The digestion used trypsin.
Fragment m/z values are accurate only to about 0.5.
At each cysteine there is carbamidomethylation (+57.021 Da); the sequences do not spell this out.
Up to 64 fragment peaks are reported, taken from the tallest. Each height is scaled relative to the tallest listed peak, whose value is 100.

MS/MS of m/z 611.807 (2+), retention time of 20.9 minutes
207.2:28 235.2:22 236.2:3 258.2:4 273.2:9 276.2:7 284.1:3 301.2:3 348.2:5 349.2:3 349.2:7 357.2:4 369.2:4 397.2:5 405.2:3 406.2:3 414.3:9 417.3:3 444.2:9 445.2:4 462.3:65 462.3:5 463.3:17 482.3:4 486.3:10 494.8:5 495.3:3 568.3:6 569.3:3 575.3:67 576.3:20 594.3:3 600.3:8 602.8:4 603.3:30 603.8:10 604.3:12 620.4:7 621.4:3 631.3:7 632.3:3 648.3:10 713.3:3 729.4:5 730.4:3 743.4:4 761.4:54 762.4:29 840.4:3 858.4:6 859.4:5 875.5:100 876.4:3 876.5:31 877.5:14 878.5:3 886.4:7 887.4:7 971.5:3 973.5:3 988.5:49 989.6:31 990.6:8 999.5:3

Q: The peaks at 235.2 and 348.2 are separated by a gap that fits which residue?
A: A residue mass of 113.1, that of leucine or isoleucine (L/I), matches the observed gap of 113.0.

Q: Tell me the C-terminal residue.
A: Lysine [K].

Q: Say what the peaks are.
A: 207.2 a2, 235.2 b2, 258.2 y2-H2O, 276.2 y2, 348.2 b3, 405.2 y3, 444.2 b4-H2O or y4-H2O, 462.3 y4 or b4, 494.8 y8^2, 568.3 y9^2, 575.3 y5, 576.3 y5 iso1, 602.8 precursor-H2O^2, 620.4 a5, 631.3 b5-NH3, 632.3 b5-NH3 iso1, 648.3 b5, 761.4 y6, 762.4 y6 iso1, 858.4 y7-NH3, 875.5 y7, 876.4 y7 iso1, 971.5 y8-NH3, 988.5 y8, 989.6 y8 iso1

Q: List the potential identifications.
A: SFINWLGEEK [0.99]

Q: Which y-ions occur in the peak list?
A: y2, y3, y5, y6, y7, y8 and y9.

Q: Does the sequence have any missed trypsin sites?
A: Zero.

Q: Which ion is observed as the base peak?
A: Peak m/z 875.5 -> y7: the last 7 residues (NWLGEEK), charge 1+.